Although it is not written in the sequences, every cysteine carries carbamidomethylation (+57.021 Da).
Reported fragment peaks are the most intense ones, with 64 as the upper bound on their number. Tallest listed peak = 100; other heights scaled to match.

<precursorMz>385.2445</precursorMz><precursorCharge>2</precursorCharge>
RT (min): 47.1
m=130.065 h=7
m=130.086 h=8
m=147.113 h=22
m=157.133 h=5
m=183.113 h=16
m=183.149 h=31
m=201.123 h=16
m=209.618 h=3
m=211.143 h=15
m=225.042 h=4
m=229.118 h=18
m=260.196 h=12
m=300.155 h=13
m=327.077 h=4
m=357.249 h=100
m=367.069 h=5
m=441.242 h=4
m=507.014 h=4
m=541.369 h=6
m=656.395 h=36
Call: IDAIPIK
Certainty: 50%
Runners-up: LDAIPIK, 50%
Neutral mass: 768.474 Da
Explained peaks, taking the likeliest candidate:
130.086,y1-NH3
147.113,y1
183.149,IP-CO internal
201.123,a2
211.143,IP internal
229.118,b2
260.196,y2
300.155,b3
357.249,y3
541.369,y5
656.395,y6

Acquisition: The origin of the sample is Mus musculus. Experimental condition: material: soleus muscle fiber sarcoplasm, laser-microdissected; extract: tryptic digest. Proteolytic enzyme: trypsin. For these measurements the instrument was Q Exactive.